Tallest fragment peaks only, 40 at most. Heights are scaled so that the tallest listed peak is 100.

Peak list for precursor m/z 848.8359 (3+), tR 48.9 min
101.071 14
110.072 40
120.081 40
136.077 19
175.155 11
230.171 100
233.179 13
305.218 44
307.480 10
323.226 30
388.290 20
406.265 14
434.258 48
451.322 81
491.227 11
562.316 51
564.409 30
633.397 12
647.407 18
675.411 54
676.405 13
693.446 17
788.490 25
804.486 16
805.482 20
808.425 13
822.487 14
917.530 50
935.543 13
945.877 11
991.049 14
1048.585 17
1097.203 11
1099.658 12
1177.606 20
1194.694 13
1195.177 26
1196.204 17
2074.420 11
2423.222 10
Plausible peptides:
1. [TMTpro]-EQIIEMELK[TMTpro]EEIK[TMTpro], 0.99
PTMs: a TMTpro tag on the N-terminus, a TMTpro tag on K9 and a TMTpro tag on K13
Chemical formula: C95[13C]21H197N19[15N]6O34S
Calculated monoisotopic mass: 2543.4702 Da
Share of listed intensity explained: 56%
Backbone bonds with an ion: 11 of 12
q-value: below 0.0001
Source protein: Stalled ribosome sensor GCN1 (Gcn1, E9PVA8)
Location: 803-815
Organism: Mus musculus
Peak assignments:
* 101.071 = imm. Q
* 305.218 = intact tag
* 406.265 = a(1)
* 434.258 = b(1)
* 451.322 = y(1)
* 562.316 = b(2)
* 564.409 = y(2)
* 647.407 = a(3)
* 675.411 = b(3)
* 693.446 = y(3)
* 788.490 = b(4)
* 804.486 = y(4)-H2O
* 805.482 = y(8)-H2O^2
* 822.487 = y(4)
* 917.530 = b(5)
* 935.543 = y(10)^2
* 991.049 = b(11)^2
* 1048.585 = b(6)
* 1177.606 = b(7)

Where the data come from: Sample species: Mus musculus. Experimental condition: material: medial prefrontal cortex. Peptides were produced with trypsin as the protease. The experiment used Orbitrap Fusion Lumos as its mass spectrometer.